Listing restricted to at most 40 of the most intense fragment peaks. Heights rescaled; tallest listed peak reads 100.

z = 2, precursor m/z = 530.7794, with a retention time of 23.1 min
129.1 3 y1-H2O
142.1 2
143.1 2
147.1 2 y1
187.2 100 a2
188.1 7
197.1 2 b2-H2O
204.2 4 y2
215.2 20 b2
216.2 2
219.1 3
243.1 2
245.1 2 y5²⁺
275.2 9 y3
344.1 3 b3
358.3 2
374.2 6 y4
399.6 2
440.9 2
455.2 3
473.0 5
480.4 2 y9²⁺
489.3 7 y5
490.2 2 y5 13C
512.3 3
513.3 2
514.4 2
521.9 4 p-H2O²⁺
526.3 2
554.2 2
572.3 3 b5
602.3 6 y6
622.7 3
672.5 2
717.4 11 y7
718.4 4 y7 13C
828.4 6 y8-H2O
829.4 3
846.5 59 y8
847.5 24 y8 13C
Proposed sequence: TIEDIDVAGK (99%)
Calculated monoisotopic mass: 1059.5448 Da
Precursor mass error: -0.5 ppm
Explained intensity: 85%
Cleavages seen: 9 of 9
Protein: Multifunctional fusion protein (tpiA, B8I4U5)
Organism: Ruminiclostridium cellulolyticum
Measured neutral mass: 1059.544 Da
Residues the ladder does not order: none

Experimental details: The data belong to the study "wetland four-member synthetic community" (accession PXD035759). Experimental condition: organism: Ruminiclostridium cellulolyticum + Desulfovibrio vulgaris + Methanospirillum hungatei + Methanosaeta concilii; strain: H10 + Hildenborough + JF-1 + GP6; material: cells (quad-culture cell pellet); medium: modified VM medium with 10 g/L cellulose. Peptides were generated by digestion with trypsin. Setup: LTQ Orbitrap Elite, HCD. Expect fragment mass errors of up to 0.5 m/z.